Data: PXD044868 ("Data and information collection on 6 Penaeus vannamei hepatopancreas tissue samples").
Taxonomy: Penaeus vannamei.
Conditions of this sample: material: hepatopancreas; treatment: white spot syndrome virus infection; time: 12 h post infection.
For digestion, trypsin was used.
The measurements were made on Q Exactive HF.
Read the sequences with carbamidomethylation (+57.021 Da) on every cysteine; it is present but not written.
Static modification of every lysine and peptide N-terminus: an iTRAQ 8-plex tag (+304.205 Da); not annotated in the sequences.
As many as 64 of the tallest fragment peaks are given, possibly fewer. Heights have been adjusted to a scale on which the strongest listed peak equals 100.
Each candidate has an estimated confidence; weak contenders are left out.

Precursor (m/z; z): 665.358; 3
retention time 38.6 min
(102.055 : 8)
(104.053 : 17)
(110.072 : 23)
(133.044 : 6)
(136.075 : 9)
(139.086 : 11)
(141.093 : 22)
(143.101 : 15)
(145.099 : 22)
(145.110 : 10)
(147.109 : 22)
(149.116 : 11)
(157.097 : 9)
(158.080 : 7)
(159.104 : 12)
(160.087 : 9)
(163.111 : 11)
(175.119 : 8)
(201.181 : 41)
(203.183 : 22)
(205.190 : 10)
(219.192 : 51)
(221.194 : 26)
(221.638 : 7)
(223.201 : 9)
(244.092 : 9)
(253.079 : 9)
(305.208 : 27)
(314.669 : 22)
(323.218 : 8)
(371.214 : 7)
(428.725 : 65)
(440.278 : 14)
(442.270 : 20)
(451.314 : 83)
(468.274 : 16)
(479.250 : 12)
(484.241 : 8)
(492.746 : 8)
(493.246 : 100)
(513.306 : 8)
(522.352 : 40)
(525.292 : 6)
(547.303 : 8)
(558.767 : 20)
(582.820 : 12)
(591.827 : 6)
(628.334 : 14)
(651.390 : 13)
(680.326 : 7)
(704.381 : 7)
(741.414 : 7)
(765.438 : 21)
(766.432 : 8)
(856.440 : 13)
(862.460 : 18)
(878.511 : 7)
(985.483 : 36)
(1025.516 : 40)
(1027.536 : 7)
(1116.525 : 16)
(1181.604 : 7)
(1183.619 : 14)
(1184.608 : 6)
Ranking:
  HADLDEMLNEAK, 0.99
Mods: only the fixed ones
Molecular formula: C71[13C]14H140N22[15N]2O28S
Explained intensity: 52%
Cleavages seen: 11 of 11
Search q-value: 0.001
Protein's organism: Penaeus vannamei
What each peak is:
493.246  b6 2+
451.314  y1
428.725  b5 2+
522.352  y2
985.483  b6
305.208  whole tag
110.072  H immonium
314.669  b3 2+
765.438  y4
558.767  b7 2+
442.270  b1
104.053  M immonium
1116.525  b7
628.334  b3
856.440  b5
651.390  y3
244.092  int. NE
102.055  E immonium
513.306  b2
484.241  b6-H2O 2+
741.414  b4
221.638  b1 2+
371.214  b4 2+
878.511  y5